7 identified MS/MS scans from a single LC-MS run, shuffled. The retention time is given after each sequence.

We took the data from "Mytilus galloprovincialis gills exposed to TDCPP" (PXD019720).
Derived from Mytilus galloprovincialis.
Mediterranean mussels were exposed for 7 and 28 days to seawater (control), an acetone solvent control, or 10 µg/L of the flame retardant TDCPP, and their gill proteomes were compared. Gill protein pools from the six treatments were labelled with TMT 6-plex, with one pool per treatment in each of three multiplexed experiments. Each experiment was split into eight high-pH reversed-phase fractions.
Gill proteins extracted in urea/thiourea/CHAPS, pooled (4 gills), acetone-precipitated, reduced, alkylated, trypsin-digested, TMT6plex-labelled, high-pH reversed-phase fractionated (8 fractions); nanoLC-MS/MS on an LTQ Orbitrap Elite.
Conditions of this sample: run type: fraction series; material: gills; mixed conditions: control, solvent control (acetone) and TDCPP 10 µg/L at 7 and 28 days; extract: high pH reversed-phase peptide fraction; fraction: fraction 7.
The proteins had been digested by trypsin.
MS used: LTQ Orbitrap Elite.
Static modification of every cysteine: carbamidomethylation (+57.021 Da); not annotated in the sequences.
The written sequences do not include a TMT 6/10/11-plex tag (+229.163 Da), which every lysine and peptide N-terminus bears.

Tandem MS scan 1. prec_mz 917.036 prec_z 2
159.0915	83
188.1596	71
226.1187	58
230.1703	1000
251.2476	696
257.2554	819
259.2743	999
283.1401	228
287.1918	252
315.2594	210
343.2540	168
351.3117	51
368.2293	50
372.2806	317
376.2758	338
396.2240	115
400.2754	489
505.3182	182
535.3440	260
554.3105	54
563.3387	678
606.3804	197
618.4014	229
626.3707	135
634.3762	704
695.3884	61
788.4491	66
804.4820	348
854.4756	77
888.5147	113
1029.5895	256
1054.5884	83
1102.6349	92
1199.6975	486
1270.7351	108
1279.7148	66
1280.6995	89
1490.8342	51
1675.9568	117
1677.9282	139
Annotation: 159.0915 [immonium W]; 226.1187 [int APG]; 230.1703 [tag ion]; 283.1401 [int PGQ]; 287.1918 [b1]; 372.2806 [a2]; 376.2758 [y1]; 396.2240 [int PGQL]; 400.2754 [b2]; 505.3182 [y2]; 535.3440 [a3]; 563.3387 [b3]; 606.3804 [a4]; 618.4014 [y3]; 634.3762 [b4]; 695.3884 [int PGQLWL]; 788.4491 [b6]; 804.4820 [y4]; 1029.5895 [b8]; 1102.6349 [y7]; 1199.6975 [y8]; 1270.7351 [y9]
Rank 1: GLYAPGQLWLEK, confident
Eluted at 171.3 min

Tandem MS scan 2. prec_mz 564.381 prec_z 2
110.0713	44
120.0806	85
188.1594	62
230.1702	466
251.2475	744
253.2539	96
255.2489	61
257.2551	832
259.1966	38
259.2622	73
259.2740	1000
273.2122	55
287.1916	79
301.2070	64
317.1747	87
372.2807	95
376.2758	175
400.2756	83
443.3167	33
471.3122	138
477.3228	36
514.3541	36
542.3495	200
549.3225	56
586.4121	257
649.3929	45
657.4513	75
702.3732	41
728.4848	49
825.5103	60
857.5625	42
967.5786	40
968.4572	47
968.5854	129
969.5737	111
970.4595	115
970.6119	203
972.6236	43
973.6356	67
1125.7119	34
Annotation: 230.1702 [tag ion]; 259.1966 [a1]; 287.1916 [b1]; 372.2807 [a2]; 376.2758 [y1]; 400.2756 [b2]; 443.3167 [a3]; 471.3122 [b3]; 514.3541 [a4]; 542.3495 [b4]; 586.4121 [y3]; 657.4513 [y4]; 728.4848 [y5]
Rank 1: GLAAPIK, confident
Eluted at 94.5 min

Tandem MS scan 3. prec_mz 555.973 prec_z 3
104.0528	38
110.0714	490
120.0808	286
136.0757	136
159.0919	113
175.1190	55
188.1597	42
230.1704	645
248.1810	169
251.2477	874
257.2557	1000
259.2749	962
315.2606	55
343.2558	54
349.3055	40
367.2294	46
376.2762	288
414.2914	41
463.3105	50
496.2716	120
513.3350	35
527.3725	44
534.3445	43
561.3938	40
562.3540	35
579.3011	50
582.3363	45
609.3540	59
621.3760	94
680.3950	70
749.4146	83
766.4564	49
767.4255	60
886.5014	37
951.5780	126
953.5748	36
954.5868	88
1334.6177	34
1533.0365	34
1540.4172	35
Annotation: 104.0528 [immonium M]; 110.0714 [immonium H]; 120.0808 [immonium F]; 230.1704 [tag ion]; 367.2294 [b1]; 376.2762 [y1]; 463.3105 [y2]; 496.2716 [b2]; 534.3445 [y3]; 609.3540 [b3]; 621.3760 [y4]; 680.3950 [b4]; 749.4146 [b5-H2O]; 767.4255 [b5]
Rank 1: HELASFMSASK, confident
Eluted at 107.0 min

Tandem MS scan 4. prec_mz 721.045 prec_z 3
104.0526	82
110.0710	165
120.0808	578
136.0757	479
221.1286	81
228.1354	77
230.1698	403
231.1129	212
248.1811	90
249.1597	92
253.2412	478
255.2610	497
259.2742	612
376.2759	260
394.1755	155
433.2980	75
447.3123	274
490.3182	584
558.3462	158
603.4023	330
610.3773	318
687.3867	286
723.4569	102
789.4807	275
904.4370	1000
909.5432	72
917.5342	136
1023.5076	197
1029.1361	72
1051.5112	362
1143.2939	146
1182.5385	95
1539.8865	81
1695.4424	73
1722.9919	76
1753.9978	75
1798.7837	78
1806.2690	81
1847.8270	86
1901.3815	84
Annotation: 104.0526 [immonium M]; 120.0808 [immonium F]; 136.0757 [immonium Y]; 228.1354 [int NL]; 230.1698 [tag ion]; 376.2759 [y1]; 447.3123 [y2]; 558.3462 [b4]; 610.3773 [y3]; 687.3867 [b5]; 723.4569 [y4]; 904.4370 [b7]; 1023.5076 [a8]; 1051.5112 [b8]; 1182.5385 [b9]
Rank 1: ALSGECGFMAANLYAK, confident
Eluted at 157.3 min

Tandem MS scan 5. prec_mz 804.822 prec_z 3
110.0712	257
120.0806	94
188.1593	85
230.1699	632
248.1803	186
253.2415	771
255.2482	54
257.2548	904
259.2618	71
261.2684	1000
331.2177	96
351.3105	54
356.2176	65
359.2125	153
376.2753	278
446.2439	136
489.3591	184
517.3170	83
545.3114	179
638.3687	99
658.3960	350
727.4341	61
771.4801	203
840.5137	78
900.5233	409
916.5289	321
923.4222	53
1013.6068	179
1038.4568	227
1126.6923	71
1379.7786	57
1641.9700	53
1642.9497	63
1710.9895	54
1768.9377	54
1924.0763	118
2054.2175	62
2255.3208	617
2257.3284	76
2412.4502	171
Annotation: 230.1699 [tag ion]; 331.2177 [a1]; 356.2176 [int LIE]; 359.2125 [b1]; 376.2753 [y1]; 446.2439 [b2]; 489.3591 [y2]; 517.3170 [a3]; 545.3114 [b3]; 658.3960 [b4]; 771.4801 [b5]; 900.5233 [b6]; 916.5289 [y6]; 1013.6068 [b7]; 1126.6923 [b8]; 1641.9700 [y12]; 1924.0763 [b15]; 2412.4502 [parent]
Rank 1: ESVLIEILLTRPNTDIK, confident
Eluted at 196.0 min

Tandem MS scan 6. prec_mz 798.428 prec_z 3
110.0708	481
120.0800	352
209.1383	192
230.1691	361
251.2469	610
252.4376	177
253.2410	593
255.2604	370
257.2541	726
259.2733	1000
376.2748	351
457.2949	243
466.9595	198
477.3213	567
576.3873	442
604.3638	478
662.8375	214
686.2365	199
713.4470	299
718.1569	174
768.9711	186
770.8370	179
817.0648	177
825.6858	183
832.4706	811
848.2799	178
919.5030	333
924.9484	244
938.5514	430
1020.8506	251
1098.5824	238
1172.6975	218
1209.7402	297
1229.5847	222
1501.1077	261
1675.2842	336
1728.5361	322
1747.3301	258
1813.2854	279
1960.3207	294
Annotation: 110.0708 [immonium H]; 120.0800 [immonium F]; 230.1691 [tag ion]; 376.2748 [y1]; 457.2949 [b2]; 477.3213 [y2]; 576.3873 [y3]; 604.3638 [b3]; 713.4470 [y4]; 832.4706 [b5]; 919.5030 [b6]; 938.5514 [y6]; 1098.5824 [y7]
Rank 1: QVFIDSFTQCPQHVTK, confident
Eluted at 127.8 min

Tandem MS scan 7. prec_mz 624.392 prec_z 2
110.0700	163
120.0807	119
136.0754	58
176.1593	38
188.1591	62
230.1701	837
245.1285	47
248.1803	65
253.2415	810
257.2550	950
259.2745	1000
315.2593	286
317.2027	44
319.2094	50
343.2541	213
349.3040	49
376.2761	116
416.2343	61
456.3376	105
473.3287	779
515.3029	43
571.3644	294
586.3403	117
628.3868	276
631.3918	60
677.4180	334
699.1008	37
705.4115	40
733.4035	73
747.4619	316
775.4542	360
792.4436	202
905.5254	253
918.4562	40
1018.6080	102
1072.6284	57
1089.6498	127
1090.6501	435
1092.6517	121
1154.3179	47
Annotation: 120.0807 [immonium F]; 230.1701 [tag ion]; 315.2593 [a1]; 343.2541 [b1]; 376.2761 [y1]; 456.3376 [b2]; 473.3287 [y2]; 571.3644 [b3]; 628.3868 [b4]; 677.4180 [y4]; 747.4619 [a5]; 775.4542 [b5]; 792.4436 [y5]; 905.5254 [y6]
Rank 1: ILDGFPK, confident
Eluted at 144.3 min